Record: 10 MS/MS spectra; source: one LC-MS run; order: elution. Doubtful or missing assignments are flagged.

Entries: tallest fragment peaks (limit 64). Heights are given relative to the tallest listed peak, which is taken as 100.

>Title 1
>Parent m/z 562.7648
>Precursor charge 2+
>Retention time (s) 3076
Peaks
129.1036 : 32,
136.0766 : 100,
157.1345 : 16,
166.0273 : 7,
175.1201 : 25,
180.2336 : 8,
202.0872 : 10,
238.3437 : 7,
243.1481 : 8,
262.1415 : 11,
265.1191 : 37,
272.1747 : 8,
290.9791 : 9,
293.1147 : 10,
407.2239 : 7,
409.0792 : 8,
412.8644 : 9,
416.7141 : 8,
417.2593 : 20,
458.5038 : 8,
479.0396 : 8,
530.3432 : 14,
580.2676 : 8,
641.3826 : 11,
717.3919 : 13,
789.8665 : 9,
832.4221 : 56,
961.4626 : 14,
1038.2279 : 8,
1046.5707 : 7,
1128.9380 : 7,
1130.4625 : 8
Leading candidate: no reliable match

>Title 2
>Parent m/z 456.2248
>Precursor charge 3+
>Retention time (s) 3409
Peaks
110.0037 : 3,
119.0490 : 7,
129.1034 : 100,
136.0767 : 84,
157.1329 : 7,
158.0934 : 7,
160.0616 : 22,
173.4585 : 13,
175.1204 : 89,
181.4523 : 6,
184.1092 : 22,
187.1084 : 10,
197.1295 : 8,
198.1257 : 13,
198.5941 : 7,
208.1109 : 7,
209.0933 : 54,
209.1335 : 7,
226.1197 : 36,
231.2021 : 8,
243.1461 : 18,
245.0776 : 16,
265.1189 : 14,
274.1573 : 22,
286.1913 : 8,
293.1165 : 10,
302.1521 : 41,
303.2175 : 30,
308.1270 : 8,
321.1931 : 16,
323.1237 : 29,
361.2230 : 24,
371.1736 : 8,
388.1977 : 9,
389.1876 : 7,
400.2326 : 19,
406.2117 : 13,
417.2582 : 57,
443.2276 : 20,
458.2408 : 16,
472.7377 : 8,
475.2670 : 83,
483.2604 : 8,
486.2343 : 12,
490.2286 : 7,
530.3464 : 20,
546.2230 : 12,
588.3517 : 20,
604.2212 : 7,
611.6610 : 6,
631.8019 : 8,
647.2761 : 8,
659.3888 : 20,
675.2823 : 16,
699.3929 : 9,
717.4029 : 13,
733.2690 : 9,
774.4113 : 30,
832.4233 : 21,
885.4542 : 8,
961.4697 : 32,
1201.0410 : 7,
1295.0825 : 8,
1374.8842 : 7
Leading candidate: no confident match

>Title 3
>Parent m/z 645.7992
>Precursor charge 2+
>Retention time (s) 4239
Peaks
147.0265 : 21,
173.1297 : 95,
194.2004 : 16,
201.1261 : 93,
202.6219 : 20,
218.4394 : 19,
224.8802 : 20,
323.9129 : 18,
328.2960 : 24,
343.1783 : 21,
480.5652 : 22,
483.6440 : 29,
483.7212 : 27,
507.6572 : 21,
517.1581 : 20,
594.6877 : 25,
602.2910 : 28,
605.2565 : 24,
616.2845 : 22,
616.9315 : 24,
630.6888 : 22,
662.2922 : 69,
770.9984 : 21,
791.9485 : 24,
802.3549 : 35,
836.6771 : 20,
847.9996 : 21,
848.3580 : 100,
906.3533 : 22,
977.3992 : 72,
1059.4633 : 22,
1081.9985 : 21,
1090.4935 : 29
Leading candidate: SLLEGEGS[Formyl]SGGGGR (40%) or SLLEGEGSS[Formyl]GGGGR (40%)
Positional isomers that this scan does not fully resolve.
Peak labels (first sequence):
- 848.36: y10
- 173.13: a2
- 201.13: b2
- 977.40: y11
- 662.29: y8
- 1090.49: y12
- 602.29: y13(2+)
- 1059.46: b12

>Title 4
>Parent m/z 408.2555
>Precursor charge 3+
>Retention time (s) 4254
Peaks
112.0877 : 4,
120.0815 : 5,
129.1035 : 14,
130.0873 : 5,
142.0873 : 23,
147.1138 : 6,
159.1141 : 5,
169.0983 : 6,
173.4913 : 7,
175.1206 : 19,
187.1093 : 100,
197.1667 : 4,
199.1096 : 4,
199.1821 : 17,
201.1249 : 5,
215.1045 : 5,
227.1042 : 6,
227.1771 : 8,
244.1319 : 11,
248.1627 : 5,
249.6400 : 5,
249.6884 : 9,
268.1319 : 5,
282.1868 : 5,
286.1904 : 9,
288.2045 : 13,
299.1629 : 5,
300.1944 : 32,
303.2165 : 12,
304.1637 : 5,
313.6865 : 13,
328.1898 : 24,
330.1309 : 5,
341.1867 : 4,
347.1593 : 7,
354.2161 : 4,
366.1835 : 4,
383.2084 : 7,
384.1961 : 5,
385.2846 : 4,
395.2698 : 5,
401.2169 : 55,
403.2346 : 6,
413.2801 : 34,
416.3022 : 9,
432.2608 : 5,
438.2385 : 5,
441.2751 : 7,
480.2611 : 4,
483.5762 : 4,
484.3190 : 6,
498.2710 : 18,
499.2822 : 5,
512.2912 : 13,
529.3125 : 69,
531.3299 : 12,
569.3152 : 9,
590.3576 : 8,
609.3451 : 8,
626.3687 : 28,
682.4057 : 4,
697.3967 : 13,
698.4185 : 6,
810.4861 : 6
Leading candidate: IK[Carboxymethyl]IIAPPERK (75%)
Peak labels:
- 529.31: y4
- 413.28: b3
- 300.19: b2
- 626.37: y5
- 142.09: b2-NH3(2+)
- 129.10: y1-H2O
- 313.69: y5(2+)
- 512.29: y4-NH3
- 697.40: y6
- 303.22: y2
- 286.19: y2-NH3
- 609.35: y5-NH3
- 383.21: internal PER
- 147.11: y1
- 484.32: internal K[Carboxymethyl]IIA
- 810.49: y7
- 432.26: y3
- 130.09: y1-NH3
- 282.19: b2-H2O
- 395.27: b3-H2O
- 480.26: internal PPER
- 112.09: imm. R-NH3
- 385.28: a3

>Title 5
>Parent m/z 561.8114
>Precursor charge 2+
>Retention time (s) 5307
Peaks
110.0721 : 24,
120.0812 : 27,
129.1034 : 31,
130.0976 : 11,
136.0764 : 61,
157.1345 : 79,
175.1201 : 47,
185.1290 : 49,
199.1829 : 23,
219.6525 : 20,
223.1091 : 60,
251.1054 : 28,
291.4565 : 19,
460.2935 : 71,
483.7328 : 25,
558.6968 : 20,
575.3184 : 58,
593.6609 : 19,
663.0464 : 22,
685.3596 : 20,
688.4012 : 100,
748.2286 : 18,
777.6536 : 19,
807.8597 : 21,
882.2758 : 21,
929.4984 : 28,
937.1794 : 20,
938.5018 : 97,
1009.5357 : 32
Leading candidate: LASYLDK[Carboxymethyl]VR (75%)
Peak labels:
- 688.40: y5
- 938.50: y7
- 157.13: a2
- 460.29: y3
- 136.08: imm. Y
- 223.11: internal SY-CO
- 575.32: y4
- 185.13: b2
- 175.12: y1
- 1009.54: y8
- 251.11: internal SY

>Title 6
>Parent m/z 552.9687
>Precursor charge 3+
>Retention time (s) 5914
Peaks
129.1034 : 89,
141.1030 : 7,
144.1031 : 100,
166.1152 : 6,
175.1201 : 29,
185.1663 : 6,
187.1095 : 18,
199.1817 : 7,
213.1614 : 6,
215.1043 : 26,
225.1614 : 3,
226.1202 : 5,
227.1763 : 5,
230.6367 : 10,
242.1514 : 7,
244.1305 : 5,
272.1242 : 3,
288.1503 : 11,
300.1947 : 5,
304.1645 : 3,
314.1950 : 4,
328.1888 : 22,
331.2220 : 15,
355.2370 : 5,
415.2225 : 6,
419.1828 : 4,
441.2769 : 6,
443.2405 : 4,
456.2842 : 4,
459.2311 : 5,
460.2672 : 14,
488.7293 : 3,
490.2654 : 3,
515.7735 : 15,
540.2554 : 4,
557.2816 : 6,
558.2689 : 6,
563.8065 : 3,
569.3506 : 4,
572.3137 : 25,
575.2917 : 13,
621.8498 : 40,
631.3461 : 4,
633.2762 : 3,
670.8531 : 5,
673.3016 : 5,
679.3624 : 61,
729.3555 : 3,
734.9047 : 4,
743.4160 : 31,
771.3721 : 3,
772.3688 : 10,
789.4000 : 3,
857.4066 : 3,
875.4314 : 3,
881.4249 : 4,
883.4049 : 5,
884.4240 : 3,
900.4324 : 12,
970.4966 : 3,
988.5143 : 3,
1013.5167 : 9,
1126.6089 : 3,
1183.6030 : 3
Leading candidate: LK[Carboxymethyl]DVLLQVDDERR (60%)
Peak labels:
- 679.36: y11(2+)
- 621.85: y10(2+)
- 175.12: y1
- 215.10: internal DV
- 572.31: y9(2+)
- 328.19: internal DVL
- 187.11: internal DV-CO
- 515.77: y8(2+)
- 331.22: y2
- 460.27: y3
- 575.29: y4
- 900.43: y7-NH3
- 288.15: y4(2+)
- 230.64: y3(2+)
- 772.37: y6-NH3
- 1013.52: y8-NH3
- 199.18: internal LL-CO
- 242.15: internal LQ
- 558.27: y4-NH3
- 557.28: y4-H2O
- 185.17: internal VL-CO
- 441.28: internal DVLL
- 415.22: b3
- 213.16: internal VL
- 166.12: y2(2+)
- 673.30: y5-NH3
- 459.23: y7(2+)
- 355.24: internal LLQ
- 300.19: b2
- 227.18: internal LL
- 670.85: y11-NH3(2+)
- 314.20: b5(2+)
- 443.24: y3-NH3
- 1126.61: y9-NH3
- 771.37: y6-H2O
- 563.81: y9-NH3(2+)
- 789.40: y6

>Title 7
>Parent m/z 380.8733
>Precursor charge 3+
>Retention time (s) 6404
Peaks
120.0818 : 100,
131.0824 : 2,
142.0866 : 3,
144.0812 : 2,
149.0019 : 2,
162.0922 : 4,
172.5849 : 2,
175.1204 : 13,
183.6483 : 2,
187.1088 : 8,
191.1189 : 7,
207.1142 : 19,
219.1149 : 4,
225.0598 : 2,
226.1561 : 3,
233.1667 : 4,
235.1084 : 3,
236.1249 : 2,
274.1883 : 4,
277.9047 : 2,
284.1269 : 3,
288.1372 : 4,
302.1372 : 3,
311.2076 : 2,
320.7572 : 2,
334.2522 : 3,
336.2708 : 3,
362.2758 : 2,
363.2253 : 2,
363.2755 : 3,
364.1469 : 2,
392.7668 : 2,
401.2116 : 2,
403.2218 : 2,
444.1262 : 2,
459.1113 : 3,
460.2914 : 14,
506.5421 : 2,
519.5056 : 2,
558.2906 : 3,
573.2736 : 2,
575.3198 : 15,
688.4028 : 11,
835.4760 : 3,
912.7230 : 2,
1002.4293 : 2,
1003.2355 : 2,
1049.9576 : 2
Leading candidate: FASFIDK[Carboxymethyl]VR (75%)
Peak labels:
- 120.08: imm. F
- 207.11: internal SF-CO
- 575.32: y4
- 460.29: y3
- 175.12: y1
- 688.40: y5
- 191.12: a2
- 288.14: b3-H2O
- 274.19: y2
- 219.11: b2
- 235.11: internal SF
- 302.14: internal DK[Carboxymethyl]
- 558.29: y4-NH3
- 835.48: y6

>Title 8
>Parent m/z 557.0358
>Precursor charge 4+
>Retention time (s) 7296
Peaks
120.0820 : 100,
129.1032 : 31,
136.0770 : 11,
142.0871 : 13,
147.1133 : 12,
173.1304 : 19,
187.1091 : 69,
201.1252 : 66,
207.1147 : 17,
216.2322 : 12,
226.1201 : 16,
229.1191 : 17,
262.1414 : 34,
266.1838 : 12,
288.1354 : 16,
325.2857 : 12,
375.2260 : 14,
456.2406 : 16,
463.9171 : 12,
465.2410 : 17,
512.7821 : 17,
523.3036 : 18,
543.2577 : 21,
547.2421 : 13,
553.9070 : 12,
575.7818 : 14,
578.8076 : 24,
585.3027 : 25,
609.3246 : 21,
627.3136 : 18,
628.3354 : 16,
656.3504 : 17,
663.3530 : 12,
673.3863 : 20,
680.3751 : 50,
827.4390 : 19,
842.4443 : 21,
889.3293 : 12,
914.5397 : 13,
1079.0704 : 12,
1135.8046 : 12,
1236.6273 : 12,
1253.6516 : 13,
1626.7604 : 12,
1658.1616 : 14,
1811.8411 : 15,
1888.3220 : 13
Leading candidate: EREQIK[Carboxymethyl]SLNNQFASFIDK (75%)
Peak labels:
- 120.08: imm. F
- 680.38: y6
- 262.14: y2
- 129.10: y1-H2O
- 578.81: b9(2+)
- 543.26: b4
- 842.44: b6
- 609.32: y5
- 827.44: y7
- 627.31: b10-NH3(2+)
- 465.24: b7(2+)
- 656.35: b5
- 512.78: b8-H2O(2+)
- 456.24: b7-H2O(2+)
- 375.23: y3
- 147.11: y1

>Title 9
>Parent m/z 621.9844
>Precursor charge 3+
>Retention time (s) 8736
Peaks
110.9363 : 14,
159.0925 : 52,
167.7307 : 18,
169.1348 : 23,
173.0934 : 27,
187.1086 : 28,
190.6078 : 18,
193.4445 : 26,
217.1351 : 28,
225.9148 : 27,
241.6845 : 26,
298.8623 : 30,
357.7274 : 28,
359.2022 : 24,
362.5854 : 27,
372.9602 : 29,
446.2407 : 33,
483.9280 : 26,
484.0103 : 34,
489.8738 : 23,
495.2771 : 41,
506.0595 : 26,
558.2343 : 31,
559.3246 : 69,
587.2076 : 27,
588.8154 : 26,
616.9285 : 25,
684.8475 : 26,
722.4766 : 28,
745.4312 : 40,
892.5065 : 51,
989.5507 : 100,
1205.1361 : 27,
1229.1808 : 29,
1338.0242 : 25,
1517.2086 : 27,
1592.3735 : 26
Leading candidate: EANNFLWPFK[Carboxymethyl]LSSPR (40%)
Peak labels:
- 989.55: y8
- 559.32: y5
- 159.09: imm. W
- 892.51: y7
- 495.28: y8(2+)
- 745.43: y6
- 446.24: y4
- 558.23: b5-H2O
- 173.09: a2
- 359.20: y3

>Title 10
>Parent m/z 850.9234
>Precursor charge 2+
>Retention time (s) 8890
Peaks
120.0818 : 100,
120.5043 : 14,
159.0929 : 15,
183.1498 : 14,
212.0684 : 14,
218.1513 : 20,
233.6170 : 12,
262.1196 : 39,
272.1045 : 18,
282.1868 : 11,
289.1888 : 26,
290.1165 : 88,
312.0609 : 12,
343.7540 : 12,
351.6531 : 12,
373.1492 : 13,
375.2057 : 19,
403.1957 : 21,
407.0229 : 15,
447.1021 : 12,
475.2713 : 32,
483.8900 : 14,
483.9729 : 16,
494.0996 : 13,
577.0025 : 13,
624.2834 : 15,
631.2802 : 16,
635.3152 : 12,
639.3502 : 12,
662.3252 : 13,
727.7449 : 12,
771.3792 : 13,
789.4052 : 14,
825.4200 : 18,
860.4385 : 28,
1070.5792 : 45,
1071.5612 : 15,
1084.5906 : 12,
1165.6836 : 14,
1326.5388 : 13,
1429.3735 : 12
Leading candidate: [Formyl]-NFINNPLAQADWAAK (85%)
Peak labels:
- 120.08: imm. F
- 290.12: b2
- 1070.58: y10
- 262.12: a2
- 475.27: y4
- 860.44: y8
- 289.19: y3
- 403.20: b3
- 218.15: y2
- 375.21: a3
- 272.10: b2-H2O
- 631.28: b5
- 159.09: imm. W
- 789.41: y7
- 771.38: y7-H2O

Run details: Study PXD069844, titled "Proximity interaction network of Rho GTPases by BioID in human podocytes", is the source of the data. The sample is from Homo sapiens. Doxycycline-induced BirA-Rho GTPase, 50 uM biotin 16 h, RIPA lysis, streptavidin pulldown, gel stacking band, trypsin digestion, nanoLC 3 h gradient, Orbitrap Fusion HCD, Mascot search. Sample conditions: material: immortalized podocytes, streptavidin pulldown; treatment: BioID bait Cdc42; genotype: nucleotide-free mutant. Protein digestion was performed with trypsin. Measured on Orbitrap Fusion.